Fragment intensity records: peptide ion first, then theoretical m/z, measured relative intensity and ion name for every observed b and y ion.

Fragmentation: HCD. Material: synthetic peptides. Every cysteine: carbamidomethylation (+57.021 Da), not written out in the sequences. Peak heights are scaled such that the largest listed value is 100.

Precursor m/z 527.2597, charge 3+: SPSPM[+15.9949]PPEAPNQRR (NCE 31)
[175.119, 5] "y1";
[185.092, 24] "b2";
[272.124, 9] "b3";
[335.691, 1] "y5(2+)";
[371.209, 18] "y6(2+)";
[435.731, 1] "y7(2+)";
[484.257, 10] "y8(2+)";
[516.212, 2] "b5";
[532.783, 100] "y9(2+)";
[606.301, 14] "y10(2+)";
[654.828, 62] "y11(2+)";
[698.344, 37] "y12(2+)";
[741.411, 2] "y6";
[746.870, 3] "y13(2+)";
[839.360, 1] "b8";
[1064.560, 2] "y9"

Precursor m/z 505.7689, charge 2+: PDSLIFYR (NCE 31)
[175.119, 11] "y1";
[213.087, 41] "b2";
[300.119, 29] "b3";
[338.182, 8] "y2";
[413.203, 13] "b4";
[485.251, 41] "y3";
[526.287, 2] "b5";
[598.335, 56] "y4";
[673.356, 1] "b6";
[711.419, 23] "y5";
[798.451, 92] "y6";
[913.478, 100] "y7"

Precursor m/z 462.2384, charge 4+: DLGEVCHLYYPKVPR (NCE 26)
[175.119, 1] "y1";
[186.124, 1] "y3(2+)";
[229.118, 7] "b2";
[250.171, 1] "y4(2+)";
[272.172, 2] "y2";
[286.140, 2] "b3";
[298.698, 9] "y5(2+)";
[371.240, 2] "y3";
[380.229, 2] "y6(2+)";
[391.557, 1] "y9(3+)";
[444.901, 4] "y10(3+)";
[461.761, 2] "y7(2+)";
[477.924, 12] "y11(3+)";
[499.335, 2] "y4";
[518.303, 3] "y8(2+)";
[520.938, 4] "y12(3+)";
[539.945, 100] "y13(3+)";
[577.640, 1] "y14(3+)";
[586.832, 8] "y9(2+)";
[596.388, 9] "y5";
[666.848, 11] "y10(2+)";
[716.382, 8] "y11(2+)";
[759.451, 1] "y6";
[809.414, 1] "y13(2+)";
[922.515, 1] "y7";
[1035.599, 1] "y8"

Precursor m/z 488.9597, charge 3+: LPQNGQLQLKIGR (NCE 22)
[211.144, 20] "b2";
[345.224, 8] "y3";
[414.277, 5] "y7(2+)";
[473.319, 6] "y4";
[506.817, 17] "y9(2+)";
[563.838, 60] "y10(2+)";
[586.404, 16] "y5";
[627.867, 100] "y11(2+)";
[676.394, 62] "y12(2+)";
[992.552, 5] "b9"

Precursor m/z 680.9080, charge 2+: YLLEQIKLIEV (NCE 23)
[118.086, 10] "y1";
[247.129, 40] "y2";
[277.155, 66] "b2";
[360.213, 6] "y3";
[390.239, 15] "b3";
[444.763, 2] "b7(2+)";
[473.297, 2] "y4";
[501.305, 15] "b8(2+)";
[519.281, 13] "b4";
[542.834, 12] "y9(2+)";
[557.847, 12] "b9(2+)";
[599.376, 3] "y10(2+)";
[601.392, 22] "y5";
[622.368, 36] "b10(2+)";
[647.340, 14] "b5";
[714.476, 18] "y6";
[760.424, 26] "b6";
[842.535, 23] "y7";
[888.519, 8] "b7";
[971.577, 38] "y8";
[1001.603, 46] "b8";
[1084.661, 57] "y9";
[1114.687, 100] "b9";
[1197.745, 3] "y10";
[1243.730, 19] "b10"

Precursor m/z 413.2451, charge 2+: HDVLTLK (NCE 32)
[147.113, 91] "y1";
[253.093, 100] "b2";
[260.197, 31] "y2";
[283.650, 2] "b5(2+)";
[352.162, 68] "b3";
[361.245, 22] "y3";
[465.246, 57] "b4";
[474.329, 10] "y4";
[566.293, 37] "b5";
[573.397, 15] "y5";
[679.377, 6] "b6";
[688.424, 35] "y6"

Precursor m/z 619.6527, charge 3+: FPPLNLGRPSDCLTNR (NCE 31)
[175.119, 4] "y1";
[245.128, 7] "b2";
[289.162, 1] "y2";
[342.181, 1] "b3";
[455.265, 1] "b4";
[481.722, 1] "y8(2+)";
[503.294, 1] "y4";
[588.283, 5] "y10(2+)";
[644.825, 4] "y11(2+)";
[663.324, 9] "y5";
[682.392, 1] "b6";
[701.846, 13] "y12(2+)";
[734.374, 1] "b13(2+)";
[758.388, 9] "y13(2+)";
[784.898, 1] "b14(2+)";
[806.915, 100] "y14(2+)";
[855.441, 5] "y15(2+)";
[962.436, 3] "y8"

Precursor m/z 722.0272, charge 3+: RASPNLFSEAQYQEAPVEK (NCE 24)
[147.113, 9] "y1";
[228.146, 2] "b2";
[263.640, 2] "b5(2+)";
[276.155, 14] "y2";
[315.178, 7] "b3";
[320.182, 15] "b6(2+)";
[375.224, 3] "y3";
[393.716, 21] "b7(2+)";
[400.711, 5] "y7(2+)";
[437.233, 13] "b8(2+)";
[472.277, 100] "y4";
[482.243, 17] "y8(2+)";
[501.754, 13] "b9(2+)";
[526.273, 20] "b5";
[537.272, 38] "b10(2+)";
[543.314, 40] "y5";
[546.272, 6] "y9(2+)";
[581.791, 5] "y10(2+)";
[601.302, 14] "b11(2+)";
[639.357, 59] "b6";
[646.312, 1] "y11(2+)";
[672.356, 37] "y6";
[682.833, 23] "b12(2+)";
[689.828, 2] "y12(2+)";
[746.863, 6] "b13(2+)";
[763.362, 2] "y13(2+)";
[786.426, 44] "b7";
[800.415, 45] "y7";
[811.384, 21] "b14(2+)";
[846.902, 13] "b15(2+)";
[873.458, 16] "b8";
[895.429, 1] "b16(2+)";
[925.452, 1] "y16(2+)";
[944.963, 1] "b17(2+)";
[963.478, 56] "y8";
[1002.500, 29] "b9";
[1004.487, 4] "y18(2+)";
[1009.484, 1] "b18(2+)";
[1073.537, 21] "b10";
[1091.537, 21] "y9";
[1162.574, 12] "y10";
[1201.596, 29] "b11";
[1291.616, 3] "y11";
[1364.659, 8] "b12";
[1378.649, 8] "y12";
[1492.718, 1] "b13";
[1525.717, 1] "y13";
[1621.760, 1] "b14";
[1692.798, 1] "b15"

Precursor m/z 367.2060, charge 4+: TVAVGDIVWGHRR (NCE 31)
[175.119, 29] "y1";
[201.123, 34] "b2";
[234.643, 2] "y3(2+)";
[263.154, 13] "y4(2+)";
[272.160, 25] "b3";
[356.194, 100] "y5(2+)";
[371.229, 4] "b4";
[405.728, 81] "y6(2+)";
[428.250, 2] "b5";
[462.270, 28] "y7(2+)";
[519.783, 4] "y8(2+)";
[525.300, 8] "y4";
[543.277, 5] "b6";
[548.294, 40] "y9(2+)";
[597.828, 7] "y10(2+)";
[711.380, 4] "y5"

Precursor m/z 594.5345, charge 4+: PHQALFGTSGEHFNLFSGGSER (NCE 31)
[175.119, 11] "y1";
[235.119, 18] "b2";
[296.638, 5] "y6(2+)";
[363.178, 6] "b3";
[370.172, 3] "y7(2+)";
[376.198, 2] "b7(2+)";
[391.194, 5] "y3";
[434.215, 19] "b4";
[448.215, 14] "y4";
[505.237, 43] "y5";
[546.267, 3] "b15(3+)";
[547.299, 25] "b5";
[557.270, 3] "y10(2+)";
[592.269, 100] "y6";
[625.799, 3] "y11(2+)";
[694.367, 9] "b6";
[705.333, 7] "b13(2+)";
[714.340, 3] "y20(3+)";
[718.831, 9] "y13(2+)";
[739.337, 15] "y7";
[751.389, 6] "b7";
[762.347, 54] "y14(2+)";
[762.355, 54] "b14(2+)";
[812.871, 7] "y15(2+)";
[818.897, 42] "b15(2+)";
[841.382, 16] "y16(2+)";
[914.916, 7] "y17(2+)";
[966.464, 4] "y9"

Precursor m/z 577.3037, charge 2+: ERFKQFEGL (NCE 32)
[132.102, 47] "y1";
[189.123, 67] "y2";
[286.151, 29] "b2";
[318.166, 15] "y3";
[345.190, 24] "b5(2+)";
[418.724, 43] "b6(2+)";
[433.219, 24] "b3";
[465.234, 20] "y4";
[483.246, 60] "b7(2+)";
[511.756, 48] "b8(2+)";
[512.782, 20] "y8(2+)";
[561.314, 77] "b4";
[689.373, 100] "b5";
[836.441, 55] "b6";
[868.456, 7] "y7";
[965.484, 42] "b7";
[1022.505, 14] "b8"

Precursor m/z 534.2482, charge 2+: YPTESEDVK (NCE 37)
[147.113, 51] "y1";
[246.181, 92] "y2";
[261.123, 16] "b2";
[361.208, 14] "y3";
[362.171, 2] "b3";
[452.717, 42] "y8(2+)";
[490.251, 7] "y4";
[491.214, 2] "b4";
[577.283, 33] "y5";
[706.325, 40] "y6";
[807.373, 100] "y7";
[822.315, 11] "b7";
[904.426, 38] "y8"

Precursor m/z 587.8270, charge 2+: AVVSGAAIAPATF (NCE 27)
[166.086, 71] "y1";
[171.113, 48] "b2";
[267.134, 78] "y2";
[270.181, 20] "b3";
[338.171, 4] "y3";
[357.213, 10] "b4";
[414.235, 4] "b5";
[435.224, 100] "y4";
[485.272, 20] "b6";
[506.261, 54] "y5";
[556.309, 46] "b7";
[619.345, 2] "y6";
[669.393, 39] "b8";
[690.382, 2] "y7";
[740.430, 41] "b9";
[818.441, 1] "y9";
[837.483, 3] "b10";
[905.473, 3] "y10";
[908.520, 7] "b11";
[1004.541, 2] "y11";
[1009.568, 4] "b12"